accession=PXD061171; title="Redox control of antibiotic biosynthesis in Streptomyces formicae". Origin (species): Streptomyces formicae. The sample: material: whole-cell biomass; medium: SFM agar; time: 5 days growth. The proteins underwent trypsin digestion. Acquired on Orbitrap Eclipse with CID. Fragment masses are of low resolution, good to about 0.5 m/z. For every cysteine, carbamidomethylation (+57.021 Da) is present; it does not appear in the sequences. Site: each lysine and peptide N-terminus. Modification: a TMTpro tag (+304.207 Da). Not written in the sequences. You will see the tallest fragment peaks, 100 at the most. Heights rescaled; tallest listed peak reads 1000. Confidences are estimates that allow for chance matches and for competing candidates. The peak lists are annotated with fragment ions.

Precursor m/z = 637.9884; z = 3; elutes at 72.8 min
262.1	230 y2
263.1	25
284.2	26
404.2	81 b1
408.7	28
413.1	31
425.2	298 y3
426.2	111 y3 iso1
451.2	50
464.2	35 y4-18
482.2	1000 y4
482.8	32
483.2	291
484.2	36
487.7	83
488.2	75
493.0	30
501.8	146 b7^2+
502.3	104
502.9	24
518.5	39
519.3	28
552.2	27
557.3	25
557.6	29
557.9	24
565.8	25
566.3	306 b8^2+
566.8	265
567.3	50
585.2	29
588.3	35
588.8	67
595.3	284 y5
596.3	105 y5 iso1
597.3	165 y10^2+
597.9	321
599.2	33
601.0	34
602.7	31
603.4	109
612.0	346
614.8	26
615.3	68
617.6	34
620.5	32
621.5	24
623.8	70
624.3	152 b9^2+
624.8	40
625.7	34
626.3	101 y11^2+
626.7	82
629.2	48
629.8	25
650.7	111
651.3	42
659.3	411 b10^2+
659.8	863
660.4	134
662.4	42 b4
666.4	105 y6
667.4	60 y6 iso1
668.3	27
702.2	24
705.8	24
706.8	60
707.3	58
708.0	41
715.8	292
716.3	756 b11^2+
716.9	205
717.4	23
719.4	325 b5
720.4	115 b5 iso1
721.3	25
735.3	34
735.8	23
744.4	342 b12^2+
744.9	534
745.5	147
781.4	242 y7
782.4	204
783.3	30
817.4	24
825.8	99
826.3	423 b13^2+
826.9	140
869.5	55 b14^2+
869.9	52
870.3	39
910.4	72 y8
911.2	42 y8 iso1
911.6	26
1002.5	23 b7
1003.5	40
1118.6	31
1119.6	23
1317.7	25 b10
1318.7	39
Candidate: VNSGGPWEDAIGYSR, probability 99%
Modifications: only the fixed ones; Calculated monoisotopic mass: 1910.9447 Da; Intensity explained: 49%; Backbone bonds with an ion: 11 of 14; Protein: Translation initiation inhibitor, yjgF family (KY5_2026c, A0A291Q6H6); Location: 8-22; Species: Streptomyces formicae; Neutral mass: 1910.943 Da